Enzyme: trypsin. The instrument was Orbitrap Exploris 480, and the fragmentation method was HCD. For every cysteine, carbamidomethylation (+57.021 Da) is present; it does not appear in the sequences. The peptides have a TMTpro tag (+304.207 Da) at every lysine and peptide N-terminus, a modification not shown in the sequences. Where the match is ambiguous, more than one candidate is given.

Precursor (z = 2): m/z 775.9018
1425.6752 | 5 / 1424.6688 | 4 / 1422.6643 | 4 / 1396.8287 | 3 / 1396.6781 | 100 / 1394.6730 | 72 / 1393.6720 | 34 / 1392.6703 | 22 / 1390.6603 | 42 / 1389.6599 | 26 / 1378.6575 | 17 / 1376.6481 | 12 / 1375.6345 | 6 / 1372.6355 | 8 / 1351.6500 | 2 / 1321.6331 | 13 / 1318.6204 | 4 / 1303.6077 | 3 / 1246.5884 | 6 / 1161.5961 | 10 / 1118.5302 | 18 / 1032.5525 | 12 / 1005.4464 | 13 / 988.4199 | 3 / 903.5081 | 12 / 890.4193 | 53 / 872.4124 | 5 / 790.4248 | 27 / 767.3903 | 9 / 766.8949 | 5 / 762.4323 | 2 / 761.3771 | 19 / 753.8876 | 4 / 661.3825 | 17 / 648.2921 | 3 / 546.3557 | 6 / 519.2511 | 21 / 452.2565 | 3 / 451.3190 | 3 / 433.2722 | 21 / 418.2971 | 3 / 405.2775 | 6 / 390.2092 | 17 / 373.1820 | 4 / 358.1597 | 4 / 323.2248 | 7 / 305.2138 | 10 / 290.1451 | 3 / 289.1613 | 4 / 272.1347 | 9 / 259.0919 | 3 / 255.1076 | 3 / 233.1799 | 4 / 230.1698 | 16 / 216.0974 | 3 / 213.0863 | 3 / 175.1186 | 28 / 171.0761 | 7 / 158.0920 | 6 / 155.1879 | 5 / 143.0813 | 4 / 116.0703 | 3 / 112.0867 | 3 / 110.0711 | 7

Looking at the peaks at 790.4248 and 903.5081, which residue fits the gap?
Subtraction gives 113.0833, which matches the residue mass of leucine or isoleucine (L/I) (113.0841).

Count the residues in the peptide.
10 residues.

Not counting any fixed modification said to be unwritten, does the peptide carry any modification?
No modification to report.

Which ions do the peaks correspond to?
y1+ = 175.1186, y2+ = 289.1613, y3+ = 390.2092, y4+ = 519.2511, y5+ = 648.2921, y6+ = 761.3771, y7+ = 890.4193, y8+ = 1005.4464, y9+ = 1118.5302, b1+ = 433.2722, b2+ = 546.3557, b3+ = 661.3825, b4+ = 790.4248, b5+ = 903.5081, b6+ = 1032.5525, b7+ = 1161.5961, y1-NH3+ = 158.0920, y2-NH3+ = 272.1347, y3-NH3+ = 373.1820, y7-H2O+ = 872.4124, y8-NH3+ = 988.4199, a1+ = 405.2775, a4+ = 762.4323, prec-H2O++ = 766.8949, prec-NH3++ = 767.3903, internal-TN = 216.0974, internal-EE = 259.0919, internal-IDE = 358.1597, R-NH3 immonium = 112.0867, whole tag = 305.2138

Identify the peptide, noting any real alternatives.
1. QIDELEETNR, 99%